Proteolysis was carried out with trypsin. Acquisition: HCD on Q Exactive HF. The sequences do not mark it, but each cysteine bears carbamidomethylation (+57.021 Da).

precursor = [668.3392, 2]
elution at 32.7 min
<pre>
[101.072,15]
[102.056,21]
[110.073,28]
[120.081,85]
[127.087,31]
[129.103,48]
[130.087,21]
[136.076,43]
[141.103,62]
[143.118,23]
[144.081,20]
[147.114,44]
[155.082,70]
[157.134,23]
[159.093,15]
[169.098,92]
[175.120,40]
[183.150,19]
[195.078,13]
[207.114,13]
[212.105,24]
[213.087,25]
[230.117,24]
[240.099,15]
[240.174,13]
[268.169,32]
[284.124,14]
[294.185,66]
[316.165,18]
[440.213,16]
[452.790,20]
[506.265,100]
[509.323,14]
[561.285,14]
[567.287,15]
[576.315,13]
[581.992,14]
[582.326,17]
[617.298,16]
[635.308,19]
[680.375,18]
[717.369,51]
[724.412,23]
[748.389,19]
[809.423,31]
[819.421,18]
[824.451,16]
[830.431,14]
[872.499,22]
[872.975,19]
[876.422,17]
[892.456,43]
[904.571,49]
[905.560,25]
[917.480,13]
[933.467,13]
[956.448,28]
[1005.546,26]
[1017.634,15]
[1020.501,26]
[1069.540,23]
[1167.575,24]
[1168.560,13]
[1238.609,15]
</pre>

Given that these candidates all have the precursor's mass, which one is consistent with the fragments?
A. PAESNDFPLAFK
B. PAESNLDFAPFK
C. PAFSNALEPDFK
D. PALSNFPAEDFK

C; PAFSNALEPDFK. b and y ions matched in the spectrum: 5 for A, 5 for B, 12 for C and 5 for D.

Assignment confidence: near certain
Interpreted peaks: 102.056 = immonium E, 120.081 = immonium F, 129.103 = y1-H2O, 130.087 = y1-NH3, 141.103 = a2, 147.114 = y1, 169.098 = b2, 294.185 = y2, 316.165 = b3, 506.265 = y4, 617.298 = y5-H2O, 635.308 = y5, 748.389 = y6, 819.421 = y7, 933.467 = y8, 1020.501 = y9, 1167.575 = y10, 1238.609 = y11